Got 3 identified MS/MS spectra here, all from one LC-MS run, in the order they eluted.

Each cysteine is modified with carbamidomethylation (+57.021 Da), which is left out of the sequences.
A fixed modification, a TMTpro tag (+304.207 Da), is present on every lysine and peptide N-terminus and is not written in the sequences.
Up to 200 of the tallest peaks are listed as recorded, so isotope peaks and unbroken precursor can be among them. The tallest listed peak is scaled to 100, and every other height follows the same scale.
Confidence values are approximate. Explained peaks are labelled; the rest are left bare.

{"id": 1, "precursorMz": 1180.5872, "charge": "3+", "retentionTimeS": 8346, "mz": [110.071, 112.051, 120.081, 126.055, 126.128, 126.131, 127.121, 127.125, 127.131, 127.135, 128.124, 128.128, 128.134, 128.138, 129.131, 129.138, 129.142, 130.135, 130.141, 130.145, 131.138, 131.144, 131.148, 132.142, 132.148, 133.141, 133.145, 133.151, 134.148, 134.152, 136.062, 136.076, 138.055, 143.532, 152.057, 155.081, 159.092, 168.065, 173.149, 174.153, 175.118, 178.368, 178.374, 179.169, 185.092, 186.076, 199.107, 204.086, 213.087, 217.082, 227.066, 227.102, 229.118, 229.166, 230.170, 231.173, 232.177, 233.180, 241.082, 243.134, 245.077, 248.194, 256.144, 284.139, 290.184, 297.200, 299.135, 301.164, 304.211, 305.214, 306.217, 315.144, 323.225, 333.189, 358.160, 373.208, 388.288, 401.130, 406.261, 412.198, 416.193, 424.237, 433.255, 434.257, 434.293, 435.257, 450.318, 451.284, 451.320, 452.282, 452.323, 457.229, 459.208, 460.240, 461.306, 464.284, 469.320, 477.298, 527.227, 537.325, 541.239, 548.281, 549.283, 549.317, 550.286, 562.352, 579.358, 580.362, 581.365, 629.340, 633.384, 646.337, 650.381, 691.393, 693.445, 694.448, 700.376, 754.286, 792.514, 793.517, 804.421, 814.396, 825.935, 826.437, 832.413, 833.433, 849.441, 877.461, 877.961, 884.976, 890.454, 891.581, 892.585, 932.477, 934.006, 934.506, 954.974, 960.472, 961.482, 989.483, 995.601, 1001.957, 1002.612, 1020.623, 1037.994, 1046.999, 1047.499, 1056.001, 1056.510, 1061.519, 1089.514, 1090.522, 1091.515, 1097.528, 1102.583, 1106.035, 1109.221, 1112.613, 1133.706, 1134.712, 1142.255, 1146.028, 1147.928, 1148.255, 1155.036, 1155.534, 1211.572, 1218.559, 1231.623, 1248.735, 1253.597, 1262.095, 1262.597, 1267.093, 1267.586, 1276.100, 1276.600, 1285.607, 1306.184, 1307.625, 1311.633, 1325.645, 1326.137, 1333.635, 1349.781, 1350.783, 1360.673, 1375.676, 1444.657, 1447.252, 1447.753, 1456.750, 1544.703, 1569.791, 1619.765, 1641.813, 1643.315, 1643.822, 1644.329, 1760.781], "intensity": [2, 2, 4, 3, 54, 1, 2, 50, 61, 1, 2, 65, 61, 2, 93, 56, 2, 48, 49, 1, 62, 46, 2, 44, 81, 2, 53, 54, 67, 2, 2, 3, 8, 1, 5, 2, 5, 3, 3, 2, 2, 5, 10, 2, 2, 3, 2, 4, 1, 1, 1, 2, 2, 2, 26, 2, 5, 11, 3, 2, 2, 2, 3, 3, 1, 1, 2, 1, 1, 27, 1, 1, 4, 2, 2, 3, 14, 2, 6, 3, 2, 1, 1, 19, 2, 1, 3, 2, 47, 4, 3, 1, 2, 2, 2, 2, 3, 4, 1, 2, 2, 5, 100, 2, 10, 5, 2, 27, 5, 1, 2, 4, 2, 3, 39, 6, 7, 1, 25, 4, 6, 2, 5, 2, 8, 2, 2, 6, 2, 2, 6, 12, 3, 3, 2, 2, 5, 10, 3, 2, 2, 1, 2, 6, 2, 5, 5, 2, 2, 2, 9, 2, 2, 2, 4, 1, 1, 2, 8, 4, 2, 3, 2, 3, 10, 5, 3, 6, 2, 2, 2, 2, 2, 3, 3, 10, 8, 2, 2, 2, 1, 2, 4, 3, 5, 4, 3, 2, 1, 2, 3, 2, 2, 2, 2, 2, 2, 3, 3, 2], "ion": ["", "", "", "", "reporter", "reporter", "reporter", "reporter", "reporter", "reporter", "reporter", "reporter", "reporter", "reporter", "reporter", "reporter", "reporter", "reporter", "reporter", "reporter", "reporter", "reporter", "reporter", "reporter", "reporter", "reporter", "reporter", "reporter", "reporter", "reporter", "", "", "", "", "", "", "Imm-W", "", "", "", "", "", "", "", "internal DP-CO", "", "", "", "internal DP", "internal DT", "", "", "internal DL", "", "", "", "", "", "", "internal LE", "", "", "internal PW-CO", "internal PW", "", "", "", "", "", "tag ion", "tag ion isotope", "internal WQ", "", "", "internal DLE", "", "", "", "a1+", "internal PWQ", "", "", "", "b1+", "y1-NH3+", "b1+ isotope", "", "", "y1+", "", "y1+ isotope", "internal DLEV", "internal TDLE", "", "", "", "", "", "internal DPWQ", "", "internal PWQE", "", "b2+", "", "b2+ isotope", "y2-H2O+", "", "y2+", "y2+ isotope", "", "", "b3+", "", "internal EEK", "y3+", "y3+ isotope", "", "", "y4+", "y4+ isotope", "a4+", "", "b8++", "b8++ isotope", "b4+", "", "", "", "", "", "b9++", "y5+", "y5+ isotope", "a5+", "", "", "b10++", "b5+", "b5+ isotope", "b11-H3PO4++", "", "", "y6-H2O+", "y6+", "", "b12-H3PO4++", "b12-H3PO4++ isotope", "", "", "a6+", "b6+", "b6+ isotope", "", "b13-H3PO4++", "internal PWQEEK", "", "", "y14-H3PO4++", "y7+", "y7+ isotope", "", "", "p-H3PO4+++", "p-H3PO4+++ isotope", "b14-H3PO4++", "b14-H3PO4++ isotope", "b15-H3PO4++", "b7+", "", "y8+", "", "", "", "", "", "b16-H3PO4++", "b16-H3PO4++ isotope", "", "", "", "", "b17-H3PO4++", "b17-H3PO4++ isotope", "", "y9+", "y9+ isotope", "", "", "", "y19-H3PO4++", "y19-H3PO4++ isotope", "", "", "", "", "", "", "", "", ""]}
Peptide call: EDPWQEEKEES[+79.9663]DTDLEVVLEK 99%
Mods: phosphorylation on S11; Error: -0.8 ppm; Protein match: Lysine-rich nucleolar protein 1 (Knop1, Q9Z2Q2); Residues: 302-322; Observed mass: 3538.740 Da

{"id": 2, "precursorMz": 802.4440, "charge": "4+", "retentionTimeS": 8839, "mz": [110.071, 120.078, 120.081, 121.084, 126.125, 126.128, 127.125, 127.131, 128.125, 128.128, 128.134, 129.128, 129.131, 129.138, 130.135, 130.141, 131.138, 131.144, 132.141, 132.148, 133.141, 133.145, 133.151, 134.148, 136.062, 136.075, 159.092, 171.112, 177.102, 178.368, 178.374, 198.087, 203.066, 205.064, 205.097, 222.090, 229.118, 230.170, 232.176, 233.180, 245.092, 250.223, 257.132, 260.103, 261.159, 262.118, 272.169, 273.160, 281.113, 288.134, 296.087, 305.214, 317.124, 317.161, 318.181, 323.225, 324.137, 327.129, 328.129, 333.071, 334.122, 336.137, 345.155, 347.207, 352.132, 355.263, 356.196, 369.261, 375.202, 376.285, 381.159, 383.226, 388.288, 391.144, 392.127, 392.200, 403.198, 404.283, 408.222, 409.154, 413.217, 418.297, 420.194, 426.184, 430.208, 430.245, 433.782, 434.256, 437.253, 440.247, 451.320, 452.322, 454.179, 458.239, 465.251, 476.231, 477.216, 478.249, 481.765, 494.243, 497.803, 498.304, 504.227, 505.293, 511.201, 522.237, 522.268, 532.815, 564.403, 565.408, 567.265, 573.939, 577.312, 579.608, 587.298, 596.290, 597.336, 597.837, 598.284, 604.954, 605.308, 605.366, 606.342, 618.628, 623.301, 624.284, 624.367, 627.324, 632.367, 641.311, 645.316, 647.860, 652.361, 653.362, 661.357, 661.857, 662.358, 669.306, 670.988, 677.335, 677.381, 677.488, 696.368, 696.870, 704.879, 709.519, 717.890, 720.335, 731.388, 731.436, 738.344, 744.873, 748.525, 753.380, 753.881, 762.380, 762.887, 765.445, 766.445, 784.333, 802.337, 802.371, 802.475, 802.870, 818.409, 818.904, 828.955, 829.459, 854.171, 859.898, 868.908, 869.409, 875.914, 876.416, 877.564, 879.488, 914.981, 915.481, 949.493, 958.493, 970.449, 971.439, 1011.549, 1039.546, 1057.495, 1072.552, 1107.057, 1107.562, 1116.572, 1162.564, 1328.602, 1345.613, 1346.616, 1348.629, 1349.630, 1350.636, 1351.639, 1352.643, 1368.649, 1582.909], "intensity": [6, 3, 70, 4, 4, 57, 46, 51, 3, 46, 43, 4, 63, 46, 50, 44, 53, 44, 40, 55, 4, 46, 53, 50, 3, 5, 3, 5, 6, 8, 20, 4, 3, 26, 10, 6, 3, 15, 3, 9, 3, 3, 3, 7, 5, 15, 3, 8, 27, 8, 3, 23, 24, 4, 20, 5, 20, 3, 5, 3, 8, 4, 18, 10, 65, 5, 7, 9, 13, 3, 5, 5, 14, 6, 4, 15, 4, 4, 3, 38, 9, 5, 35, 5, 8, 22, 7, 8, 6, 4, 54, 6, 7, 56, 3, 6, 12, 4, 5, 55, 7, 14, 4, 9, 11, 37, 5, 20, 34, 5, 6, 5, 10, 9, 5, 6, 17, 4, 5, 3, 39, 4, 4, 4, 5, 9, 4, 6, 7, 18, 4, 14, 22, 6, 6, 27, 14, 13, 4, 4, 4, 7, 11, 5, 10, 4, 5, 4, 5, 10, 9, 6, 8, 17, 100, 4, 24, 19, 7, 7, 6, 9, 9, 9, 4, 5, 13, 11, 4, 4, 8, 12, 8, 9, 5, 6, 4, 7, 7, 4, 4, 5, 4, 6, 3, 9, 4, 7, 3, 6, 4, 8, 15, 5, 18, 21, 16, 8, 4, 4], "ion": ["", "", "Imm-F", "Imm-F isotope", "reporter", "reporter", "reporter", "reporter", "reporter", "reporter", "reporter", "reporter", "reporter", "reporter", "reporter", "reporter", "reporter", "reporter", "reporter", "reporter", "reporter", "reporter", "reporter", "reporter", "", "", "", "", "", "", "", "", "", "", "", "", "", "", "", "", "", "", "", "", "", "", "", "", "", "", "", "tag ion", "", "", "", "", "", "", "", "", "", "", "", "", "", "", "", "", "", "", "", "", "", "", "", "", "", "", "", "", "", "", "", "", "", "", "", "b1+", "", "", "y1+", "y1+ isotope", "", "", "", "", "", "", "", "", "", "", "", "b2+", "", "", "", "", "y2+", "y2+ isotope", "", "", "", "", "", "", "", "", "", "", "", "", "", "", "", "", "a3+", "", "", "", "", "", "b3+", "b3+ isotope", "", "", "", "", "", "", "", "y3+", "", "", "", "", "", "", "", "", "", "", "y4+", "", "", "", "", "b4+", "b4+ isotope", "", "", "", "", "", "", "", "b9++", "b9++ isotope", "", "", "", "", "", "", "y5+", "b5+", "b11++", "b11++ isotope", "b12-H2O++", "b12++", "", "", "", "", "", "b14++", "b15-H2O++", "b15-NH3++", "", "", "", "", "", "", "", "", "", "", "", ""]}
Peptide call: EAFLNTEDKGDSLDSVEALIK 99%
Mods: only the fixed ones; Error: -2.2 ppm; Protein match: Spectrin alpha chain, non-erythrocytic 1 (Sptan1, P16546); Residues: 1465-1485; Observed mass: 3205.747 Da

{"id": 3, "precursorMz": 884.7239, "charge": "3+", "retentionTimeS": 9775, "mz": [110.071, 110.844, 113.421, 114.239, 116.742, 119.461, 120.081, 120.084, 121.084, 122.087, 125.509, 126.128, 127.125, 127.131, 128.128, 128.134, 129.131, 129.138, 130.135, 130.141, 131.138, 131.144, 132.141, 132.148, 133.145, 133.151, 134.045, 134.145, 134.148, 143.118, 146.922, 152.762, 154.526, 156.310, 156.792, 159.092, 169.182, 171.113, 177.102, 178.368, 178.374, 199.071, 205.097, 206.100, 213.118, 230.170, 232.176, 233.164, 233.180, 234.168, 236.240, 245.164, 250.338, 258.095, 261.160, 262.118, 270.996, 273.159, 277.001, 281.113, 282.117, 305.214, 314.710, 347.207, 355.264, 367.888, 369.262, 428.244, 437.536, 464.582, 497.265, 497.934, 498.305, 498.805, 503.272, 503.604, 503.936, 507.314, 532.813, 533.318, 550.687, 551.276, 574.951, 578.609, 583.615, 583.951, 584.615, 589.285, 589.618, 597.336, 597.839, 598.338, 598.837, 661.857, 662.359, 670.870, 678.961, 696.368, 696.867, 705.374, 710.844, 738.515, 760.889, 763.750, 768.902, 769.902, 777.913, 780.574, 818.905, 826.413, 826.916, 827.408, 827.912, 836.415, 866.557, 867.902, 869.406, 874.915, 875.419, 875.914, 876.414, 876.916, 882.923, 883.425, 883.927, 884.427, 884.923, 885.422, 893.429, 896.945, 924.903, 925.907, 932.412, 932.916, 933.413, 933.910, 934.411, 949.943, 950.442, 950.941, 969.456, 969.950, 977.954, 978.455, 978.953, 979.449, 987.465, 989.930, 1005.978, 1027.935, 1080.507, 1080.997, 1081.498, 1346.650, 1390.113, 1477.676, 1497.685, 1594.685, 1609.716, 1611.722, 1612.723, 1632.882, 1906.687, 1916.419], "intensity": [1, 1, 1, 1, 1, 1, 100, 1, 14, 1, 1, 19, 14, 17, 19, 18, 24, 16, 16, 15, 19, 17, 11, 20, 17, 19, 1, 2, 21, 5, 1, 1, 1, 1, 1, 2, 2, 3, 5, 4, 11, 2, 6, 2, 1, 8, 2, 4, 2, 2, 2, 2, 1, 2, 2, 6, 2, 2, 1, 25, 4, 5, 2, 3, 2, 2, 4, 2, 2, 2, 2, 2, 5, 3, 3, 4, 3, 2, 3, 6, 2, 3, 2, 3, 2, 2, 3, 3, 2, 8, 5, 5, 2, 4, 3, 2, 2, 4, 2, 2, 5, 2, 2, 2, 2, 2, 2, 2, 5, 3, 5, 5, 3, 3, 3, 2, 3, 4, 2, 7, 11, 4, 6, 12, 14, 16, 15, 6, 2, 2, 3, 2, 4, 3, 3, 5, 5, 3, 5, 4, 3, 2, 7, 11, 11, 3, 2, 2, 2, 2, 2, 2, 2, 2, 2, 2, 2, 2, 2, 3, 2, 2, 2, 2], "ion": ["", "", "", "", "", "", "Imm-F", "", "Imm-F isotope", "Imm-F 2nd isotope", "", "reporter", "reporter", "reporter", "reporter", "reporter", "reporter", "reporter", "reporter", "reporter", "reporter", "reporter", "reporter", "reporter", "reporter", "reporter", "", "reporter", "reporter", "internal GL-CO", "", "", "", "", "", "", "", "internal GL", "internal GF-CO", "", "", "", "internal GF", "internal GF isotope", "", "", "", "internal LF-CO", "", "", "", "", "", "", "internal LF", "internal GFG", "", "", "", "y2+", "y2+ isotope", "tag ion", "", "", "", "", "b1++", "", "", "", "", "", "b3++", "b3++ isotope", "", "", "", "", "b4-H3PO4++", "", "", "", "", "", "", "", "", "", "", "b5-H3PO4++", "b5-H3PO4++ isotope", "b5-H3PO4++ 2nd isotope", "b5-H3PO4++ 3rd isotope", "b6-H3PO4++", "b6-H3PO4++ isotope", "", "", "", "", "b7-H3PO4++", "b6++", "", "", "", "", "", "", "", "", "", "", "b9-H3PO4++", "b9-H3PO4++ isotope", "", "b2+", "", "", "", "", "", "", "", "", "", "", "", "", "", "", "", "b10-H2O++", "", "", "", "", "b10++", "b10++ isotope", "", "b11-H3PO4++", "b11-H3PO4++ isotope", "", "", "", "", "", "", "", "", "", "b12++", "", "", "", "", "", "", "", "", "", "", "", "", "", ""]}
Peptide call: KEES[+79.9663]EESEDDMGFGLFD 99%
Mods: phosphorylation on S4; Error: +0.6 ppm; Protein match: Large ribosomal subunit protein P1 (Rplp1, P47955); Residues: 98-114; Observed mass: 2651.150 Da

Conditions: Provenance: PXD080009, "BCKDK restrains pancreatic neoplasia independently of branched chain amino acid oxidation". The sample was prepared from Mus musculus. Experimental condition: material: pancreas tissue; extract: phosphopeptide enrichment (Fe-NTA). Protease for the digest: trypsin. Instrument: Orbitrap Fusion Lumos (fragmentation by HCD).